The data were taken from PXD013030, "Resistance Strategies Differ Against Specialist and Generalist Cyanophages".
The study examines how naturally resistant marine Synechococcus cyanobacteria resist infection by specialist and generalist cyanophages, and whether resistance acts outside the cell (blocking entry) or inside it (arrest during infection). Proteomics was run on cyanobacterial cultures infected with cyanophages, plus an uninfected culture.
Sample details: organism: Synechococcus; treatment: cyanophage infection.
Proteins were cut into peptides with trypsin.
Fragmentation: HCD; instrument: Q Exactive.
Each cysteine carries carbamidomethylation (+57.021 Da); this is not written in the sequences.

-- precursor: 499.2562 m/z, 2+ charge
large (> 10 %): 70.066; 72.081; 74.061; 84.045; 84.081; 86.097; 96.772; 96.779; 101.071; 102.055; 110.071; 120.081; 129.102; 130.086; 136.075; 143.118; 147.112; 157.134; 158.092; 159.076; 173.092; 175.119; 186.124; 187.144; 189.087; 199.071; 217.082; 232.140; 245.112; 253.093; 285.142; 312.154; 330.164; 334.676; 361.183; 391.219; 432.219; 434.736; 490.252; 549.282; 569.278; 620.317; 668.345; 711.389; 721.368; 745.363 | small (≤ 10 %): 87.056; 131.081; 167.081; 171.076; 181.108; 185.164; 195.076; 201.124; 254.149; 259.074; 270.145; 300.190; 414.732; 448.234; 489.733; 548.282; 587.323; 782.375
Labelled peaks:
| m/z | ion |
|---|---|
| 175.119 | y1 +R |
| 232.140 | y2 +G |
| 668.345 | y6 |
| 334.676 | y6(2+) |
| 391.219 | y7(2+) +I |
| 217.082 | b2 +TD |
| 330.164 | b3 +I |
| 158.092 | y1-17 |
| 199.071 | b2-18 |
| 312.154 | b3-18 |
| 74.061 | a1 |
| 189.087 | a2 |
| 490.252 | precursor-18(2+) |
| 70.066 | immonium P |
| 86.097 | immonium L/I |
| 110.071 | immonium H |
Best match: TDIHPTTGR
Match probability: 0.90
Could also be: nothing close
Mods: none
Elemental formula: C41H68N14O15
Precursor error: -1.0 ppm
Intensity explained: 39%
Neutral mass: 996.498 Da
Order not fixed by the main ion series: T1-D2, H4-T7